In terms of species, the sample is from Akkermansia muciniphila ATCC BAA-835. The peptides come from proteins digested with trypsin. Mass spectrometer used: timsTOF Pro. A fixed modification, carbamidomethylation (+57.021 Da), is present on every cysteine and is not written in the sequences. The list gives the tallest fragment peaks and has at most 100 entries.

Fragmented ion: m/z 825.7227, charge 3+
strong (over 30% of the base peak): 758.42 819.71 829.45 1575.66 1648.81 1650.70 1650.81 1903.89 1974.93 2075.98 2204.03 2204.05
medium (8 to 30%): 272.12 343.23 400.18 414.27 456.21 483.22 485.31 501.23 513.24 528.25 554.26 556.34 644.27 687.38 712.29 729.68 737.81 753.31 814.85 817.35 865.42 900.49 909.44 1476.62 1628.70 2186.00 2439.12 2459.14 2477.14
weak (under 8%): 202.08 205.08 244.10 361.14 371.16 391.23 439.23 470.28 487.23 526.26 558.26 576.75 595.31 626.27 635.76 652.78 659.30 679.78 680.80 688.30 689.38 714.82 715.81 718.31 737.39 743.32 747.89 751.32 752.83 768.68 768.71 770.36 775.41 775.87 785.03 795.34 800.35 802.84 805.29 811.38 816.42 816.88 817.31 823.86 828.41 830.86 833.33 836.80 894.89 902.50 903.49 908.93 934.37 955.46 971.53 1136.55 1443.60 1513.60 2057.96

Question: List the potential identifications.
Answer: DGVQTASSFSHGSNEAAAAMAAAPVK [99%]

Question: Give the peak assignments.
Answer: 343.23 -> y3+; 414.27 -> y4+; 485.31 -> y5+; 556.34 -> y6+; 687.38 -> y7+; 758.42 -> y8+; 829.45 -> y9+; 900.49 -> y10+; 971.53 -> y11+; 865.42 -> y18++; 908.93 -> y19++; 1903.89 -> y20+; 1974.93 -> y21+; 2075.98 -> y22+; 2204.05 -> y23+; 272.12 -> b3+; 400.18 -> b4+; 501.23 -> b5+; 659.30 -> b7+; 688.30 -> b14++; 752.83 -> b15++; 1575.66 -> b16+; 823.86 -> b17++; 894.89 -> b19++; 2057.96 -> y22-H2O+; 2186.00 -> y23-H2O+; 483.22 -> b5-H2O+; 554.26 -> b6-H2O+; 679.78 -> b14-NH3++; 1628.70 -> b17-H2O+; 814.85 -> b17-H2O++; 819.71 -> precursor-H2O+++; 909.44 -> y19++ M+1

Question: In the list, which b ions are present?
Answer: b3, b4, b5, b7, b14, b15, b16, b17 and b19.

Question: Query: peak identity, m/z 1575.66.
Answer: At m/z 1575.66: b16+, corresponding to the first 16 residues (DGVQTASSFSHGSNEA), charge 1+.